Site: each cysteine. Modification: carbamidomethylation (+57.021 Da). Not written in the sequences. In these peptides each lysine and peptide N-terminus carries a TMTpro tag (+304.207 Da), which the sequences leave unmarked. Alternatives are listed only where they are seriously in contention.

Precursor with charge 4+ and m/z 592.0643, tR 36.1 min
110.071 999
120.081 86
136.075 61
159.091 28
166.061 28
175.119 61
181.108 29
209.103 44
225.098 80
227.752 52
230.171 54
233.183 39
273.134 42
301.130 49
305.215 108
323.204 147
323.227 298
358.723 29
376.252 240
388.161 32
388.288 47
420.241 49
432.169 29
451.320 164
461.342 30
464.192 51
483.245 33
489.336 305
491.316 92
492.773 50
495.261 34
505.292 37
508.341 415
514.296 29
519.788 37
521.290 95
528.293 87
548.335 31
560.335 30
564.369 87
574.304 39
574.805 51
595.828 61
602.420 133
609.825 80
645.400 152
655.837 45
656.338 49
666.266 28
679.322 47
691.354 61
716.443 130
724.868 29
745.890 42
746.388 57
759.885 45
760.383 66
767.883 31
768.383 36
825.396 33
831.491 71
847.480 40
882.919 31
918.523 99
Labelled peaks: y1 451.32 | y2 508.34 | y3 645.40 | y3++ 323.20 | y4 716.44 | y4++ 358.72 | y5 847.48 | y6++ 492.77 | y7++ 574.30 | y8++ 655.84 | y9+++ 483.25 | y10++ 767.88 | b1 376.25 | b2 489.34 | b3 602.42 | b5 831.49 | b6 918.52 | b7++ 528.29 | b8++ 609.83 | b9++ 691.35 | b10++ 759.89 | y2-NH3 491.32 | a2 461.34 | AH-CO internal 181.11 | AH internal 209.10 | SH internal 225.10 | HY-CO internal 273.13 | HY internal 301.13 | SHY internal 388.16 | YHM internal 432.17 | HYY internal 464.19 | immonium H 110.07 | immonium Y 136.08 | intact tag 305.22 | y7++ M+1 574.81 | y8++ M+1 656.34 | b10++ M+1 760.38 | y10++ M+1 768.38
Potential peptides:
  ALLNN(deam)SHYYHMAHGK 0.85
  ALLN(deam)NSHYYHMAHGK 0.15
Elemental formula: C94[13C]14H163N25[15N]4O28S; Intensity explained: 75%; Bonds covered: 13 of 14; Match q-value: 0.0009; Organism: Homo sapiens

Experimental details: Organism: Homo sapiens. Recorded for this sample: material: cells. Proteins were digested with trypsin. Peptides were fragmented with HCD.